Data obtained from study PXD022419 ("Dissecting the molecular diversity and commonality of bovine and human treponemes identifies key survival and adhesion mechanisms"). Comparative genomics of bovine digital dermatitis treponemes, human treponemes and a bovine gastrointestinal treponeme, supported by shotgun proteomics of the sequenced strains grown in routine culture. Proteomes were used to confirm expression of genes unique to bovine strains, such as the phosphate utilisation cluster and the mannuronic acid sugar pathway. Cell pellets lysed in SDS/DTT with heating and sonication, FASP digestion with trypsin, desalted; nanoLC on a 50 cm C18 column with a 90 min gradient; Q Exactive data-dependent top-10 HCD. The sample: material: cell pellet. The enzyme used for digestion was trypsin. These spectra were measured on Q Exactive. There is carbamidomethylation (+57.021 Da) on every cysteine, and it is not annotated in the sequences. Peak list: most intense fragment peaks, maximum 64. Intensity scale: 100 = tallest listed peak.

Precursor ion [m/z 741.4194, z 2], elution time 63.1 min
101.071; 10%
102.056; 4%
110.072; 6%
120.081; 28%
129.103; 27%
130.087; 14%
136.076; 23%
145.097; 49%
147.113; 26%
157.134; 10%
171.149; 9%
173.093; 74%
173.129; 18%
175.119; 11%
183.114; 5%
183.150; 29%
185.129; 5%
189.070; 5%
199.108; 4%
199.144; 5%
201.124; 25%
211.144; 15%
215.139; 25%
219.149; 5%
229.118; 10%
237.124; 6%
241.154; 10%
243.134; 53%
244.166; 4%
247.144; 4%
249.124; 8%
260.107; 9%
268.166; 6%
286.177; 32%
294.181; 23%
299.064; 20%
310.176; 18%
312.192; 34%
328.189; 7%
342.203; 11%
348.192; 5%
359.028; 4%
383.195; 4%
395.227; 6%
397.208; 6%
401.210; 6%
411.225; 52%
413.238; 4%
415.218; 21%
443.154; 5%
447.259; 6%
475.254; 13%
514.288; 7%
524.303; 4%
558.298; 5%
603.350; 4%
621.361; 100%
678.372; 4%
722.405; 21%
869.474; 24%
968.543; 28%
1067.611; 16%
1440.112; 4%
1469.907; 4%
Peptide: TAIEVVFTPITYK, almost certain, 99%
PTMs: none; Monoisotopic mass: 1480.8177 Da; Share of listed intensity explained: 86%; Backbone bonds with an ion: 11 of 12; Neutral mass: 1480.824 Da; Order not fixed by the main ion series: T1-A2
Annotation: immonium E 102.06; immonium F 120.08; y1-H2O 129.10; y1-NH3 130.09; immonium Y 136.08; a2 145.10; y1 147.11; int. AI-CO 157.13; int. VV-CO 171.15; b2 173.09; int. PI-CO 183.15; int. AI 185.13; int. TP 199.11; int. VV 199.14; int. EV-CO 201.12; int. PI 211.14; int. IT 215.14; int. VF-CO 219.15; int. EV 229.12; int. IE 243.13; int. VF 247.14; int. FT 249.12; b3-H2O 268.17; b3 286.18; int. TPI-H2O 294.18; y2 310.18; int. TPI 312.19; int. EVV 328.19; int. IEV 342.20; int. VFT 348.19; b4-H2O 397.21; y3 411.23; int. AIEV 413.24; b4 415.22; int. VVFT 447.26; int. EVVF 475.25; b5 514.29; y4 524.30; y5-H2O 603.35; y5 621.36; y6 722.41; y7 869.47; y8 968.54; y9 1067.61